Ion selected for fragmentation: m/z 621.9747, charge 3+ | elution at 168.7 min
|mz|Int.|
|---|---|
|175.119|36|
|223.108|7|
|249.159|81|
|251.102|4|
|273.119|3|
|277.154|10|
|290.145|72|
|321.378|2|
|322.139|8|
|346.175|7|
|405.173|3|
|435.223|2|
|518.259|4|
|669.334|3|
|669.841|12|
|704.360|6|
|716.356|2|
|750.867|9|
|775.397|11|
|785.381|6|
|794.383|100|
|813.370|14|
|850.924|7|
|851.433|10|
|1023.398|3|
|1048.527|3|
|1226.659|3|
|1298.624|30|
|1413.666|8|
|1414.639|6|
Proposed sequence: YISYALLAGDASVLDDR + a sodium ion in place of a proton (+21.982 Da) (site open)
Estimated probability: 0.90
Fragment annotation: y15++ = 794.383, a2 = 249.159, y2 = 290.145, y1 = 175.119, y7 = 775.397, b2 = 277.154, y16++ M+1 = 851.433, y14++ = 750.867, SYA internal = 322.139, y16++ = 850.924, b3-H2O = 346.175, SY-CO internal = 223.108, y15-H2O++ = 785.381, y6 = 704.360, SY internal = 251.102, y4 = 518.259, y13++ = 669.334, y3 = 405.173, y2-NH3 = 273.119, ISYA internal = 435.223

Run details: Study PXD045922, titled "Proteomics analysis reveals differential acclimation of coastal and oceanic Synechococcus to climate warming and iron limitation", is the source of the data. Digest: trypsin. Instrument = Q Exactive.